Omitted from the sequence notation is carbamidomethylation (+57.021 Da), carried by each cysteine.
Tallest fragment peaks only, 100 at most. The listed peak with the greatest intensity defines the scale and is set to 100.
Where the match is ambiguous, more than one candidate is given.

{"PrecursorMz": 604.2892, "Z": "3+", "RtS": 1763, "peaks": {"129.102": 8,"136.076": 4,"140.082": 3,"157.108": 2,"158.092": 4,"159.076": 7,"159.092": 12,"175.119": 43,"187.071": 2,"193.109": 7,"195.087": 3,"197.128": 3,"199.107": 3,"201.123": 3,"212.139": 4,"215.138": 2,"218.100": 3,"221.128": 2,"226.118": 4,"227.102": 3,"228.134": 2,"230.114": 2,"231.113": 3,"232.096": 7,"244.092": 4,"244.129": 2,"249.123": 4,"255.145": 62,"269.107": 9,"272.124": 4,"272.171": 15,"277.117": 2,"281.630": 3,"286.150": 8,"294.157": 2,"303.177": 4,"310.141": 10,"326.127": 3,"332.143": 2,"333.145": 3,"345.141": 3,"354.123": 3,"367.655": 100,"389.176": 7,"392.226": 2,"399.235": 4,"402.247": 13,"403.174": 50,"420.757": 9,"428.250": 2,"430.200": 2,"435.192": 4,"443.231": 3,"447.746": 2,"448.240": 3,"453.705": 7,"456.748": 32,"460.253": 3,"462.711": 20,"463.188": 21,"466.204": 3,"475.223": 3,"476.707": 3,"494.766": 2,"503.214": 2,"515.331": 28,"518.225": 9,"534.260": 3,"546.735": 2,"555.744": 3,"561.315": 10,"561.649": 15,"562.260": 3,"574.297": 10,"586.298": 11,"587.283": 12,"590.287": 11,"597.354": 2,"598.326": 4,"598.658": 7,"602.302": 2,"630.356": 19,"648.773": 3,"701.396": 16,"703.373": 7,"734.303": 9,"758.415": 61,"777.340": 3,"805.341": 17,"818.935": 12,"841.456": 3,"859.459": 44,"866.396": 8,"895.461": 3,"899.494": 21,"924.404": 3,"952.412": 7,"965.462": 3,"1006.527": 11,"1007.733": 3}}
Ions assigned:
175.119: y1 +R
303.177: y2 +Q
402.247: y3 +V
515.331: y4 +L
630.356: y5 +D
701.396: y6 +A
758.415: y7 +G
859.459: y8 +T
1006.527: y9 +F
269.107: b2 +HM
326.127: b3 +G
463.188: b4 +H
232.096: b4(2+)
562.260: b5 +V
281.630: b5(2+)
310.141: b6(2+) +G
734.303: b7 +D
367.655: b7(2+)
805.341: b8 +A
403.174: b8(2+)
952.412: b9 +F
476.707: b9(2+)
555.744: b11(2+) +TG
648.773: b13(2+) +AD
157.108: y1-18
158.092: y1-17
286.150: y2-17
841.456: y8-18
494.766: y9-18(2+)
518.225: b10-18(2+)
546.735: b11-18(2+)
435.192: a4
534.260: a5
159.076: int TG
187.071: int DA
195.087: int GH
221.128: int FT-28
228.134: int VQ
230.114: int TGA
231.113: int FT-18
244.092: int GDA
249.123: int FT
272.124: int VGD
294.157: int GHV
345.141: int TGAD
Interpretation: HMGHVGDAFTGADLVQR, 90%
Formula: C77H119N25O24S
Error: -6.8 ppm
Matched intensity: 58%
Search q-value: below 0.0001
Measured neutral mass: 1809.846 Da
Order not fixed by the main ion series: H1-M2
Probably mixed in: EIRLERDPVITQADR [z=3] - b3 399.235, y5 590.287, y6 703.373, y8 899.494

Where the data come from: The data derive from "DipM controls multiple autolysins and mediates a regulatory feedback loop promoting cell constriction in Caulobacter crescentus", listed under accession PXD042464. Biological source: Caulobacter vibrioides. The study maps protein interaction partners of the cell-division regulator DipM and its autolysin targets in Caulobacter crescentus by crosslinking co-immunoprecipitation and mass spectrometry. These runs belong to the SdpA-FLAG bait experiment, in which the FLAG-tagged lytic transglycosylase SdpA is compared with an untagged SdpA control strain. Enzyme: trypsin. Acquisition details: instrument Q Exactive Plus, fragmentation HCD.